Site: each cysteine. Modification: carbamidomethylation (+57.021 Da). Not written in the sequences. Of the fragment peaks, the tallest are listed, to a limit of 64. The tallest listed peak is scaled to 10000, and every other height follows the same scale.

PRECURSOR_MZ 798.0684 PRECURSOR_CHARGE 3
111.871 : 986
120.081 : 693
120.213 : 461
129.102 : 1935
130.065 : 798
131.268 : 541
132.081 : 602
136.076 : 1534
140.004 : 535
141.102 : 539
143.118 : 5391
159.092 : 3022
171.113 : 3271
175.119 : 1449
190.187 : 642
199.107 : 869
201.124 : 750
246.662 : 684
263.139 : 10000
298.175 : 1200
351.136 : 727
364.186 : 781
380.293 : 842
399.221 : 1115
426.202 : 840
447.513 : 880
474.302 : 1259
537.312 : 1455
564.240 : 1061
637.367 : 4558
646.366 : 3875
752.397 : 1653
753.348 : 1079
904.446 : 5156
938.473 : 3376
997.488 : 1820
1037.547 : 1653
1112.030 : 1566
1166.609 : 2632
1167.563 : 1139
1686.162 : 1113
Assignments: 175.119 = y1, 474.302 = y4, 637.367 = y5, 752.397 = y6, 938.473 = y7, 1037.547 = y8, 904.446 = y15++, 997.488 = y16++, 171.113 = b2, 399.221 = b4, 143.118 = a2, 199.107 = internal PT, 201.124 = internal VT, 263.139 = internal YV, 364.186 = internal YVT, 136.076 = imm. Y, 159.092 = imm. W
Rank 1: AVIDWPTEEGKEVWDYVTVR [strong, 90%]
Precursor mass error: +3.6 ppm
Matched intensity: 64%
Bonds covered: 9 of 19
Species: Homo sapiens
Order taken from the database: A1-V2, I3-D4, P6-E12, V17-V19

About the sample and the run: Sample species: Homo sapiens. The fragments were produced by HCD.